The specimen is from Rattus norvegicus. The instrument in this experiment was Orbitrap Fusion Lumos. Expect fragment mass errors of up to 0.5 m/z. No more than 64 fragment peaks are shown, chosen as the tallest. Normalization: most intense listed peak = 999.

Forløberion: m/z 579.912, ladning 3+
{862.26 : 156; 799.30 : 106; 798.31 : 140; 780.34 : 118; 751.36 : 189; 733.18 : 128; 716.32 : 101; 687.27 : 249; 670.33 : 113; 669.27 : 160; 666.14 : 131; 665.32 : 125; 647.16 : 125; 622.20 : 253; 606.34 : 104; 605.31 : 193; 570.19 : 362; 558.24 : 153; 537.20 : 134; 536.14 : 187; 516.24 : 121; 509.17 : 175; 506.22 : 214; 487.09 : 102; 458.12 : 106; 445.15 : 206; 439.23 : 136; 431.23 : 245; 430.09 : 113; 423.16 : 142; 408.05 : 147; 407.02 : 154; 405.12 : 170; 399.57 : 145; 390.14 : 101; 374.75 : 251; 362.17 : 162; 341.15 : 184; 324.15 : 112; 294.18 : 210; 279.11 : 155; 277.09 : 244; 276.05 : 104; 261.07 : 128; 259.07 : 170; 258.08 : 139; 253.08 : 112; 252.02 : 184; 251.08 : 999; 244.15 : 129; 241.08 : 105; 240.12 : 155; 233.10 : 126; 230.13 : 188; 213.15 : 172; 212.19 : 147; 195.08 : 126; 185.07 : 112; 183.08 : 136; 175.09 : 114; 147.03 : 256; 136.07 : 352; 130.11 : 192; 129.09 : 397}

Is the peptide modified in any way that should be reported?
Yes, report oxidation on M2, oxidation on M6 and oxidation on M12.

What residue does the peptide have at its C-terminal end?
K = lysine.

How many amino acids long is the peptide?
The peptide has 13 residues.

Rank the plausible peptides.
KM[Oxidation]EMEM[Oxidation]EQVFEM[Oxidation]K - highly likely, 95%

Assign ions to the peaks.
y1-H2O (129.09); y4 (570.19); y1 (147.03); y2-NH3 (277.09); y2 (294.18); b4 (536.14); b2-NH3 (259.07); b3 (405.12); y5 (669.27); y3 (423.16); b2-H2O (258.08); b5-H2O (647.16); b2 (276.05)

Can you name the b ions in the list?
b2, b3 and b4.

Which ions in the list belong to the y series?
y1, y2, y3, y4 and y5.

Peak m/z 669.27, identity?
m/z 669.27 is y5: the last 5 residues (VFEMK), charge 1+.